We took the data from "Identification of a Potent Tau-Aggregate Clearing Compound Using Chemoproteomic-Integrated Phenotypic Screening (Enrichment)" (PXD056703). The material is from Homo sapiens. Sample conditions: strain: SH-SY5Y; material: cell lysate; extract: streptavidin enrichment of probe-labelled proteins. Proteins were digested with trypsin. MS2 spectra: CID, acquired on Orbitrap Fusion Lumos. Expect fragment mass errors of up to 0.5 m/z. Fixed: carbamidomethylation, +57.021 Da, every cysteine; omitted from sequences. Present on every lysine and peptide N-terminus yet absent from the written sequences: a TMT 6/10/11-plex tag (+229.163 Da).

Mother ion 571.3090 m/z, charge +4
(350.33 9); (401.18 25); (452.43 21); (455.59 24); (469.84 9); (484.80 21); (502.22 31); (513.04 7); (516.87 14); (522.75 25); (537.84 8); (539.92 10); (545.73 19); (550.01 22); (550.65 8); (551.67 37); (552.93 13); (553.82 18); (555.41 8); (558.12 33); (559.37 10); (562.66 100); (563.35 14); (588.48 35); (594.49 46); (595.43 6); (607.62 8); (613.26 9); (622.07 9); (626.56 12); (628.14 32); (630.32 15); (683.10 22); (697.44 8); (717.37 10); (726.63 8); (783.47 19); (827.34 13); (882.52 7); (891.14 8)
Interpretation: KREESYLSNSQTPER, firm
Monoisotopic mass: 2281.2068 Da
Precursor error: +0.0 ppm
Intensity explained: 44%
Protein: HAUS augmin-like complex subunit 6 (HAUS6, Q7Z4H7)
Order taken from the database: K1-Y6, P13-R15
Marked peaks: 401.18 y3, 484.80 b8+++, 502.22 y4, 522.75 b9+++, 551.67 b10+++, 559.37 a1, 594.49 b11+++, 613.26 y5-NH3, 626.56 b6++, 628.14 b12+++, 630.32 y5, 683.10 b7++, 717.37 y6, 783.47 b9++, 827.34 b10++, 891.14 b11++